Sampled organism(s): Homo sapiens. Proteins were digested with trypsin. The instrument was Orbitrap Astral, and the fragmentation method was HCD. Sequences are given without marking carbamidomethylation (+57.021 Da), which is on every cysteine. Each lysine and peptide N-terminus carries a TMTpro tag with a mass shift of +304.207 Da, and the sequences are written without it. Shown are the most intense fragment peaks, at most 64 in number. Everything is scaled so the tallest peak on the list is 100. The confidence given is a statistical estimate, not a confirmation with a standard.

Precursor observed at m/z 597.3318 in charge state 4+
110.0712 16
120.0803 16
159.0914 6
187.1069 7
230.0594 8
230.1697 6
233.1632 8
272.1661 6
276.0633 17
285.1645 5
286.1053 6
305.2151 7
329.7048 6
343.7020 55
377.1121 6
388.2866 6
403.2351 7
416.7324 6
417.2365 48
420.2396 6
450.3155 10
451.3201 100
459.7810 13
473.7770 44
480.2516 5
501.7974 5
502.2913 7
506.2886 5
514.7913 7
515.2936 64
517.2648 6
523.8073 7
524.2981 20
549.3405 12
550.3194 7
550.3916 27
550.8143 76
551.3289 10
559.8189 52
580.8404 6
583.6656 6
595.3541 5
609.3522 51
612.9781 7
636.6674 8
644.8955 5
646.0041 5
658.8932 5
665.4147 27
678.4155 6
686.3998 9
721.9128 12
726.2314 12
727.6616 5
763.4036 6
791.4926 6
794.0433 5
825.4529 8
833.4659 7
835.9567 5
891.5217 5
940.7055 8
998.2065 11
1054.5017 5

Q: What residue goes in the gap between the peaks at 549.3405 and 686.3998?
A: Subtraction gives 137.0593, which matches the residue mass of histidine (H) (137.0589).

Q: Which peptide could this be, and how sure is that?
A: MLHFLTAVVGSTCDVK (99%)

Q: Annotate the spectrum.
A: 451.32: y_1; 550.39: y_2; 665.41: y_3; 825.45: y_4; 549.34: b_2; 686.40: b_3; 343.70: b_3^2; 833.47: b_4; 417.24: b_4^2; 473.78: b_5^2; 524.30: b_6^2; 559.82: b_7^2; 609.35: b_8^2; 658.89: b_9^2; 515.29: b_6-18^2; 550.81: b_7-18^2; 721.91: b_11-18^2; 276.06: internal CD; 377.11: internal TCD; 110.07: imm(H); 120.08: imm(F); 305.22: intact tag

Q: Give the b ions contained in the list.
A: b2, b3, b4, b5, b6, b7, b8 and b9.

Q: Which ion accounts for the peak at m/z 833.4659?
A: The ion at m/z 833.4659 is b_4, corresponding to the first 4 residues (MLHF), charge 1+.